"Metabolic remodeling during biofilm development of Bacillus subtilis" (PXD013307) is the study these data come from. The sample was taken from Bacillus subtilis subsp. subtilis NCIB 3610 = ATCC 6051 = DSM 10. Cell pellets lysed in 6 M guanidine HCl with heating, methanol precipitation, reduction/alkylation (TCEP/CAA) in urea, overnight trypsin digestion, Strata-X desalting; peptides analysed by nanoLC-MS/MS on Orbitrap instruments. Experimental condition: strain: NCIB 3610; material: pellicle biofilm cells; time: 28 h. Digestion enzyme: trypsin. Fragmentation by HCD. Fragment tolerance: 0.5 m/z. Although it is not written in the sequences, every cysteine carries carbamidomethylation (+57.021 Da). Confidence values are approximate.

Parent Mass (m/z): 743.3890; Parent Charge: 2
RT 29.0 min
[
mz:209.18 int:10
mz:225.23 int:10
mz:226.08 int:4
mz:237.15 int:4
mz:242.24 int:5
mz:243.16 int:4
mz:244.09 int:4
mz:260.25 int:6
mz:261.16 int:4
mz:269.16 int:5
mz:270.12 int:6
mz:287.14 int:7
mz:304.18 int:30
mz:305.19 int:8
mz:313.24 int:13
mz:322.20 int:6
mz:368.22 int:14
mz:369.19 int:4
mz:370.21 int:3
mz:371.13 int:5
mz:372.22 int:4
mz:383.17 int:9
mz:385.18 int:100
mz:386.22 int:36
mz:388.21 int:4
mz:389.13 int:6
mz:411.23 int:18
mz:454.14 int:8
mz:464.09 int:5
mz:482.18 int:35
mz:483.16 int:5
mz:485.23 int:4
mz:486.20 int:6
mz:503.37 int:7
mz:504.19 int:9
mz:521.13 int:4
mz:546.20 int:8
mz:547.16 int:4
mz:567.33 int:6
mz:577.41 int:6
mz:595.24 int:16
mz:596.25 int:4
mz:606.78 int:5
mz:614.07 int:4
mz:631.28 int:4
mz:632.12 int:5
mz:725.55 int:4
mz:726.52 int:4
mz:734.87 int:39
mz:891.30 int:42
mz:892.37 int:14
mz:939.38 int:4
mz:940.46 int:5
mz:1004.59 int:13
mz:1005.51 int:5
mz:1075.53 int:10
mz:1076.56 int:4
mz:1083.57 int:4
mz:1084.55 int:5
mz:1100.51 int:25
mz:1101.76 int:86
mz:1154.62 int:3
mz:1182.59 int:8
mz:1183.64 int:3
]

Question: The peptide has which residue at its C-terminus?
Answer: Lysine, K.

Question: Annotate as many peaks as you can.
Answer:
m/z 242.24: y2-H2O
m/z 260.25: y2
m/z 371.13: y3-NH3
m/z 383.17: a4
m/z 388.21: y3
m/z 411.23: b4
m/z 454.14: a5
m/z 464.09: b5-H2O
m/z 482.18: b5
m/z 483.16: b5 iso1
m/z 485.23: y4-H2O
m/z 486.20: y4-NH3
m/z 503.37: y4
m/z 567.33: a6
m/z 577.41: b6-H2O
m/z 595.24: b6
m/z 596.25: b6 iso1
m/z 606.78: y10 2+
m/z 631.28: y5
m/z 891.30: y7
m/z 892.37: y7 iso1
m/z 1004.59: y8
m/z 1005.51: y8 iso1
m/z 1075.53: y9
m/z 1076.56: y9 iso1

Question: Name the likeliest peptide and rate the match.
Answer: SSVHAIPYQDQLK
Confidence in the match: almost certain
Lower-ranked matches: n/a